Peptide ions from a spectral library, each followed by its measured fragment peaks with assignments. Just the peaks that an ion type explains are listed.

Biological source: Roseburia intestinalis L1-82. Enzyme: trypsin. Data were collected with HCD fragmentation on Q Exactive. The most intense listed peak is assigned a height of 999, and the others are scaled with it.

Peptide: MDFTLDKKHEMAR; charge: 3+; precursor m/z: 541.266
ion at 120.081, 739 [F immonium]
ion at 175.119, 306 [y1]
ion at 187.144, 216 [int TL-28]
ion at 215.139, 92 [int TL]
ion at 219.080, 468 [a2]
ion at 221.128, 230 [int FT-28]
ion at 229.129, 46 [y2-17]
ion at 231.112, 99 [int FT-18]
ion at 235.107, 364 [int DF-28]
ion at 244.129, 226 [int DK]
ion at 246.156, 102 [y2]
ion at 247.074, 835 [b2]
ion at 249.123, 173 [int FT]
ion at 257.197, 112 [int KK]
ion at 263.102, 197 [int DF]
ion at 267.109, 49 [int HE]
ion at 322.152, 318 [y5(2+)]
ion at 330.165, 123 [int TLD]
ion at 346.139, 202 [int DFT-18]
ion at 357.213, 54 [int LDK]
ion at 364.150, 151 [int DFT]
ion at 372.224, 65 [int DKK]
ion at 377.196, 305 [y3]
ion at 386.200, 62 [y6(2+)]
ion at 394.142, 85 [b3]
ion at 450.247, 535 [y7(2+)]
ion at 459.246, 108 [y11(3+)]
ion at 477.181, 56 [b4-18]
ion at 477.235, 89 [int DFTL]
ion at 506.239, 454 [y4]
ion at 507.761, 401 [y8(2+)]
ion at 564.303, 429 [y9(2+)]
ion at 605.823, 92 [y10-18(2+)]
ion at 614.826, 710 [y10(2+)]
ion at 626.272, 47 [y5-17]
ion at 643.297, 999 [y5]
ion at 679.354, 139 [y11-18(2+)]
ion at 688.360, 614 [y11(2+)]
ion at 736.867, 97 [y12-18(2+)]
ion at 737.367, 140 [y12-17(2+)]
ion at 745.874, 776 [y12(2+)]
ion at 771.392, 506 [y6]
ion at 899.486, 277 [y7]
ion at 1014.515, 304 [y8]
ion at 1127.596, 116 [y9]
ion at 1228.644, 60 [y10]
Probability: 99%

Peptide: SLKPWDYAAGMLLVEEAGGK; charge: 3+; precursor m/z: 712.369
ion at 147.113, 244 [y1]
ion at 159.091, 153 [W immonium]
ion at 173.128, 230 [a2]
ion at 185.165, 199 [int LV-28]
ion at 186.087, 62 [int AGG]
ion at 186.124, 170 [y2-18]
ion at 187.108, 55 [y2-17]
ion at 199.180, 243 [int LL-28]
ion at 201.123, 261 [b2]
ion at 204.134, 205 [y2]
ion at 207.113, 57 [int YA-28]
ion at 213.160, 118 [int LV]
ion at 227.175, 143 [int LL]
ion at 229.118, 222 [int VE]
ion at 235.108, 128 [int YA]
ion at 256.144, 68 [int PW-28]
ion at 259.092, 62 [int EE]
ion at 261.155, 465 [y3]
ion at 284.139, 141 [int PW]
ion at 302.153, 54 [int GML]
ion at 332.192, 585 [y4]
ion at 342.202, 116 [int LVE]
ion at 358.161, 108 [int VEE]
ion at 399.166, 394 [int PWD]
ion at 443.224, 124 [y5-18]
ion at 461.235, 377 [y5]
ion at 572.266, 161 [y6-18]
ion at 590.278, 687 [y6]
ion at 633.265, 115 [int PWDYA]
ion at 689.345, 999 [y7]
ion at 704.303, 117 [int PWDYAA]
ion at 727.380, 277 [b6]
ion at 802.430, 858 [y8]
ion at 890.439, 194 [b7]
ion at 915.513, 289 [y9]
ion at 961.477, 128 [b8]
ion at 1089.540, 386 [b10]
ion at 1103.575, 193 [y11]
ion at 1220.579, 136 [b11]
ion at 1333.663, 55 [b12]
ion at 1334.662, 65 [b12 13C]
Probability: 99%

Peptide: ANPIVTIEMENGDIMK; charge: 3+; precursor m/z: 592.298
ion at 129.102, 795 [y1-18]
ion at 130.086, 388 [y1-17]
ion at 147.113, 805 [y1]
ion at 158.092, 173 [a2]
ion at 169.061, 633 [b2-17]
ion at 186.087, 908 [b2]
ion at 278.153, 619 [y2]
ion at 283.140, 316 [b3]
ion at 286.140, 131 [int GDI]
ion at 287.098, 342 [int NGD]
ion at 310.212, 670 [int PIV]
ion at 368.229, 219 [a4]
ion at 379.197, 153 [b4-17]
ion at 391.237, 350 [y3]
ion at 396.224, 333 [b4]
ion at 400.182, 136 [int NGDI]
ion at 411.260, 429 [int PIVT]
ion at 478.266, 142 [b5-17]
ion at 495.293, 187 [b5]
ion at 563.286, 531 [y5]
ion at 578.329, 274 [b6-18]
ion at 596.341, 175 [b6]
ion at 653.388, 253 [int PIVTIE]
ion at 677.328, 999 [y6]
ion at 788.360, 271 [y7-18]
ion at 806.372, 762 [y7]
ion at 937.411, 703 [y8]
ion at 1048.443, 192 [y9-18]
ion at 1066.453, 405 [y9]
ion at 1280.584, 195 [y11]
ion at 1379.649, 147 [y12]
Probability: 99%

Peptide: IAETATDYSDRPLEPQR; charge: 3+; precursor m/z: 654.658
ion at 136.076, 42 [Y immonium]
ion at 145.097, 56 [int TA-28]
ion at 155.081, 36 [int TA-18]
ion at 157.133, 748 [a2]
ion at 173.092, 118 [int TA]
ion at 175.119, 276 [y1]
ion at 185.128, 837 [b2]
ion at 201.087, 181 [int AE]
ion at 203.102, 39 [int ET-28]
ion at 213.087, 109 [int ET-18]
ion at 226.118, 70 [int PQ]
ion at 231.097, 60 [int ET]
ion at 251.102, 27 [int YS]
ion at 284.124, 141 [int AET-18]
ion at 286.175, 35 [a3]
ion at 302.134, 117 [int AET]
ion at 314.171, 130 [b3]
ion at 355.161, 76 [int EPQ]
ion at 373.171, 46 [int AETA]
ion at 383.203, 165 [y3-17]
ion at 397.208, 31 [b4-18]
ion at 400.230, 564 [y3]
ion at 415.218, 36 [b4]
ion at 448.259, 611 [y7(2+)]
ion at 505.773, 45 [y8(2+)]
ion at 529.274, 33 [y4]
ion at 549.289, 128 [y9(2+)]
ion at 630.820, 750 [y10(2+)]
ion at 688.333, 280 [y11(2+)]
ion at 730.348, 33 [y12-17(2+)]
ion at 738.857, 492 [y12(2+)]
ion at 739.411, 179 [y6]
ion at 765.370, 31 [y13-18(2+)]
ion at 765.869, 38 [y13-17(2+)]
ion at 774.375, 568 [y13(2+)]
ion at 815.894, 79 [y14-18(2+)]
ion at 824.899, 792 [y14(2+)]
ion at 878.486, 29 [y7-17]
ion at 880.416, 297 [y15-18(2+)]
ion at 889.420, 999 [y15(2+)]
ion at 895.509, 60 [y7]
ion at 915.934, 103 [y16-18(2+)]
ion at 916.434, 128 [y16-17(2+)]
ion at 924.939, 929 [y16(2+)]
ion at 1080.541, 65 [y9-17]
ion at 1243.612, 27 [y10-17]
Probability: 99%

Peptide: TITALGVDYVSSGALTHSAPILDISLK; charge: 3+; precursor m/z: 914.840
ion at 197.129, 141 [b2-18]
ion at 201.123, 83 [int IS]
ion at 215.139, 999 [b2]
ion at 251.102, 134 [int DY-28]
ion at 260.197, 180 [y2]
ion at 268.165, 164 [int ITA-18]
ion at 272.124, 191 [int GVD]
ion at 279.097, 126 [int DY]
ion at 286.176, 171 [int ITA]
ion at 298.176, 565 [b3-18]
ion at 316.187, 385 [b3]
ion at 341.218, 131 [int ALGV]
ion at 343.197, 192 [int TALG]
ion at 347.229, 428 [y3]
ion at 369.213, 963 [b4-18]
ion at 378.164, 108 [int VDY]
ion at 385.207, 93 [int LGVD]
ion at 387.224, 428 [b4]
ion at 435.187, 157 [int GVDY]
ion at 439.255, 184 [int PILD]
ion at 460.313, 367 [y4]
ion at 482.297, 166 [b5-18]
ion at 500.309, 97 [b5]
ion at 539.319, 99 [b6-18]
ion at 575.339, 178 [y5]
ion at 688.424, 157 [y6]
ion at 855.475, 206 [y17(2+)]
ion at 898.560, 401 [y8]
ion at 905.005, 102 [y18(2+)]
ion at 969.596, 186 [y9]
ion at 986.544, 105 [y19(2+)]
ion at 1044.054, 232 [y20(2+)]
ion at 1056.628, 287 [y10]
ion at 1093.592, 86 [y21(2+)]
ion at 1122.100, 290 [y22(2+)]
ion at 1122.602, 535 [y22(2+) 13C]
ion at 1178.639, 122 [y23(2+)]
ion at 1179.144, 195 [y23(2+) 13C]
ion at 1193.689, 276 [y11]
ion at 1264.689, 106 [y25(2+)]
ion at 1294.737, 283 [y12]
ion at 1407.820, 122 [y13]
ion at 1535.869, 137 [y15]
ion at 1622.898, 93 [y16]
ion at 1709.942, 237 [y17]
Probability: 99%